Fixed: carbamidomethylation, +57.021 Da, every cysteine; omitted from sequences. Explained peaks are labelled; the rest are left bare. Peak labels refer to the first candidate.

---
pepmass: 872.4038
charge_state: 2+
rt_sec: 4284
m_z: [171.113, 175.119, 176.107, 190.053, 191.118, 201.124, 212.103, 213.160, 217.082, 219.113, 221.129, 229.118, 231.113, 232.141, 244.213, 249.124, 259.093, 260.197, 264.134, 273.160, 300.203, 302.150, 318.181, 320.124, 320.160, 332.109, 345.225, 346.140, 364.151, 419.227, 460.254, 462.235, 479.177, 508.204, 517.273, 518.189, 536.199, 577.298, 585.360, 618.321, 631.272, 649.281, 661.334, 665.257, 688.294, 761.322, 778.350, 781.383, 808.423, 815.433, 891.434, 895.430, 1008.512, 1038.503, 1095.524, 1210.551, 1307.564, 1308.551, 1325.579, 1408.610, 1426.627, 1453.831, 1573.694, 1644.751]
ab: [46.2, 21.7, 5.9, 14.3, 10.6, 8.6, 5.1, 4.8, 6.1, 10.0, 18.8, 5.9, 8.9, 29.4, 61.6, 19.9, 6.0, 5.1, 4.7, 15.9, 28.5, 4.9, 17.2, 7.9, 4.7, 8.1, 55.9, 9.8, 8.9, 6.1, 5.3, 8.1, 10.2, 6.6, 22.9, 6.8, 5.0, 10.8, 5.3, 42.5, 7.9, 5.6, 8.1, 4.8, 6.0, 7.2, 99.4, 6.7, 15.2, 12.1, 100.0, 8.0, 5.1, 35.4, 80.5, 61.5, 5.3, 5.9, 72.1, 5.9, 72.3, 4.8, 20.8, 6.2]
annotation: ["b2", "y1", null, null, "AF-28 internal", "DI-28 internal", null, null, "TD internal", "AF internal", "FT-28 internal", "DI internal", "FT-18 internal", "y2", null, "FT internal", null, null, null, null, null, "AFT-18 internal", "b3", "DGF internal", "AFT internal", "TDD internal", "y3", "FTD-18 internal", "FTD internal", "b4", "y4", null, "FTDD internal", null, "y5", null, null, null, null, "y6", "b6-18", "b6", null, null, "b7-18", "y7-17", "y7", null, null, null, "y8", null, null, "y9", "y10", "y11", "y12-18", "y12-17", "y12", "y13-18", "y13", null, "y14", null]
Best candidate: VAFTDDGFLCTGDIGR
Confidence in the match: 99%
Close rivals: none found
Modifications: only the fixed ones
Elemental formula: C75H114N20O26S
Theoretical neutral mass: 1742.7934 Da
Mass error: -0.2 ppm
Intensity explained: 79%
Bond coverage: 14 of 15
From protein: Long-chain-fatty-acid--CoA ligase, putative (EHI_188590, C4M8C0)
Position in protein: 475-490
Protein's organism: Entamoeba histolytica
Precursor neutral mass: 1742.793 Da
Order not fixed by the main ion series: V1-A2

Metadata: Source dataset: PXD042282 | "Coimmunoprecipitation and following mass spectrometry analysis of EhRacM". The sample under study is from Entamoeba histolytica HM-1:IMSS. Experimental condition: strain: HM-1:IMSS; material: trophozoites; genotype: empty vector (pEhEx-HA mock); treatment: DSP crosslinking; medium: BIS medium; extract: anti-HA co-immunoprecipitation eluate. enzyme=trypsin. Run on Orbitrap Fusion Lumos.